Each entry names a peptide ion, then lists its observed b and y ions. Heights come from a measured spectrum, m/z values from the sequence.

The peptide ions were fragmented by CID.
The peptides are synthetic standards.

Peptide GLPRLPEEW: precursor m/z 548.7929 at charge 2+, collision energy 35
    [171.11, 2] "b2"
    [205.10, 8] "y1"
    [334.14, 3] "y2"
    [424.27, 3] "b4"
    [446.75, 4] "b8^2+"
    [463.74, 100] "y7^2+"
    [520.28, 4] "y8^2+"
    [537.35, 10] "b5"
    [560.24, 8] "y4"
    [673.32, 2] "y5"
    [763.45, 6] "b7"
    [892.49, 18] "b8"
    [926.47, 15] "y7"

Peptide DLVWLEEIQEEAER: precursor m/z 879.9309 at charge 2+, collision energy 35
    [304.16, 9] "y2"
    [328.19, 14] "b3"
    [375.20, 34] "y3"
    [502.24, 2] "y8^2+"
    [504.24, 47] "y4"
    [514.27, 29] "b4"
    [623.30, 2] "y10^2+"
    [627.35, 51] "b5"
    [633.28, 70] "y5"
    [716.34, 94] "y11^2+"
    [756.39, 43] "b6"
    [761.34, 90] "y6"
    [765.88, 22] "y12^2+"
    [822.42, 8] "y13^2+"
    [874.43, 31] "y7"
    [885.44, 13] "b7"
    [998.52, 100] "b8"
    [1003.47, 68] "y8"
    [1126.58, 34] "b9"
    [1132.51, 91] "y9"
    [1245.60, 56] "y10"
    [1255.62, 42] "b10"
    [1384.66, 33] "b11"
    [1431.68, 42] "y11"
    [1455.70, 31] "b12"
    [1530.74, 1] "y12"
    [1584.74, 22] "b13"

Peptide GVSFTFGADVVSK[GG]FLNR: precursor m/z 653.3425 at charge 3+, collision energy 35
    [244.13, 6] "b3"
    [289.16, 8] "y2"
    [391.20, 2] "b4"
    [396.23, 3] "y5^2+"
    [402.25, 5] "y3"
    [439.75, 10] "y6^2+"
    [489.28, 8] "y7^2+"
    [492.25, 9] "b5"
    [538.81, 7] "y8^2+"
    [549.31, 12] "y4"
    [631.85, 11] "y10^2+"
    [639.31, 10] "b6"
    [660.36, 10] "y11^2+"
    [696.34, 3] "b7"
    [733.89, 95] "y12^2+"
    [767.37, 2] "b8"
    [778.89, 2] "b14^2+"
    [784.41, 74] "y13^2+"
    [791.45, 2] "y5"
    [835.43, 2] "b15^2+"
    [857.95, 38] "y14^2+"
    [878.48, 12] "y6"
    [892.45, 31] "b16^2+"
    [901.47, 100] "y15^2+"
    [977.55, 5] "y7"
    [981.47, 1] "b10"
    [1080.54, 1] "b11"